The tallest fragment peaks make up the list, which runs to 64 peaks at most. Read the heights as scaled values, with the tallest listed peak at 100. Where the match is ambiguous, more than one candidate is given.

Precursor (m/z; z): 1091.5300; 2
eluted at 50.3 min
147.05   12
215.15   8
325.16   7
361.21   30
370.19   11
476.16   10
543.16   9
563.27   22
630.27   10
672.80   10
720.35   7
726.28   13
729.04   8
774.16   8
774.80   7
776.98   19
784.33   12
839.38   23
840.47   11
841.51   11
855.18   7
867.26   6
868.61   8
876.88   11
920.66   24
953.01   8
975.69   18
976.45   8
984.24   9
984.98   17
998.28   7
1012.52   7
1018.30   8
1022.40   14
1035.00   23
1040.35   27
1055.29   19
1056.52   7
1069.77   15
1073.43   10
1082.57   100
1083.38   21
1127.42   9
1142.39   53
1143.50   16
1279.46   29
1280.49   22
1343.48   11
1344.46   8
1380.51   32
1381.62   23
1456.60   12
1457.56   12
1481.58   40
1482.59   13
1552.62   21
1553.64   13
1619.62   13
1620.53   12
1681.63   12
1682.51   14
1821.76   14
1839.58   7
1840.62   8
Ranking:
1) ITQSAEATTHSTDLYSDTLK 0.99
Modified residues: none
Calculated mass: 2181.0437 Da
Share of listed intensity explained: 80%
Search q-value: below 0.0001
Protein: 2,4-diaminopentanoate dehydrogenase C-terminal domain-containing protein (HMPREF0389_01077, D6GQV1)
Order taken from the database: T12-D13, T18-L19
What each peak is:
147.05 → y1
215.15 → b2
325.16 → b3-H2O
361.21 → y3
476.16 → y4
563.27 → y5
630.27 → b6
726.28 → y6
776.98 → y14 2+
784.33 → b8-H2O
839.38 → y7
840.47 → y7 isotope
876.88 → y16 2+
920.66 → y17 2+
953.01 → b18-H2O 2+
1012.52 → a10
1018.30 → b19 2+
1022.40 → b10-H2O
1035.00 → y19 2+
1040.35 → b10
1055.29 → y9
1082.57 → prec-H2O 2+
1127.42 → b11
1142.39 → y10
1143.50 → y10 isotope
1279.46 → y11
1280.49 → y11 isotope
1343.48 → b13
1344.46 → b13 isotope
1380.51 → y12
1381.62 → y12 isotope
1456.60 → b14
1457.56 → b14 isotope
1481.58 → y13
1482.59 → y13 isotope
1552.62 → y14
1553.64 → y14 isotope
1619.62 → b15
1620.53 → b15 isotope
1681.63 → y15
1682.51 → y15 isotope
1821.76 → b17 or y17-H2O
1839.58 → y17
1840.62 → y17 isotope

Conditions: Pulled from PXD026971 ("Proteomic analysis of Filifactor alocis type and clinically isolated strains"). Biological source: Filifactor alocis. Sample details: material: cells; medium: fastidious anaerobe agar; time: 3 days; extract: tryptic digest (PreOmics iST). Protein digestion was performed with trypsin. Which instrument and fragmentation? Orbitrap Fusion and HCD. MS2 resolution: low (0.5 m/z tolerance).